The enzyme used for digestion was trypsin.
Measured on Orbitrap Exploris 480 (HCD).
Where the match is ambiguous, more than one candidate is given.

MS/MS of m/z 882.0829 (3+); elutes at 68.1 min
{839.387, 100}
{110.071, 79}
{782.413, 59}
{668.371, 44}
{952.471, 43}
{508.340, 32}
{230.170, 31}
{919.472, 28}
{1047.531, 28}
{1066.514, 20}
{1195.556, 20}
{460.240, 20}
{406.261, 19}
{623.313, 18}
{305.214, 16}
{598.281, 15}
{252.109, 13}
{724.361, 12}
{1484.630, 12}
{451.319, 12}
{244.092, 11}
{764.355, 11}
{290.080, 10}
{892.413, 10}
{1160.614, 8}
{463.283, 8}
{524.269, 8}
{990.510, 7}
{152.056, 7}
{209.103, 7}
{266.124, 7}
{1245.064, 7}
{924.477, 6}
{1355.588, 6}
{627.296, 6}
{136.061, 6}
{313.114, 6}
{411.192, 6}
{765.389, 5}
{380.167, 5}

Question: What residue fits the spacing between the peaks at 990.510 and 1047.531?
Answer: Observed 57.021, residue mass 57.021, matched to glycine (G).

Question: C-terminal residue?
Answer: K = lysine.

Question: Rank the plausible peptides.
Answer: (+304.21)-TGC(+57.02)TDINEC(+57.02)EIGAHNC(+57.02)GK(+304.21), probability 99%

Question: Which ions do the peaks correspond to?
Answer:
- 451.319: y1
- 508.340: y2
- 668.371: y3
- 782.413: y4
- 919.472: y5
- 460.240: y5++
- 990.510: y6
- 1047.531: y7
- 524.269: y7++
- 1160.614: y8
- 406.261: b1
- 463.283: b2
- 623.313: b3
- 724.361: b4
- 839.387: b5
- 952.471: b6
- 1066.514: b7
- 1195.556: b8
- 1355.588: b9
- 1484.630: b10
- 765.389: y4-NH3
- 924.477: a6
- 209.103: internal AH
- 244.092: internal NE
- 252.109: internal HN
- 266.124: internal GAH
- 290.080: internal EC(+57.02)
- 380.167: internal GAHN
- 110.071: immonium H
- 305.214: intact tag

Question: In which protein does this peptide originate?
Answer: Fibrillin-1 (FBN1, P35555), residues 1318 to 1335.

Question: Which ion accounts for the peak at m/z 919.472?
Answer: m/z 919.472 is assigned as y5, that is, the last 5 residues (HNCGK), charge 1+.

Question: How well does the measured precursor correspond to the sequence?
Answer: By calculation the m/z is 882.0852, which means an error of -2.6 ppm.

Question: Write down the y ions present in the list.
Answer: y1, y2, y3, y4, y5, y6, y7 and y8.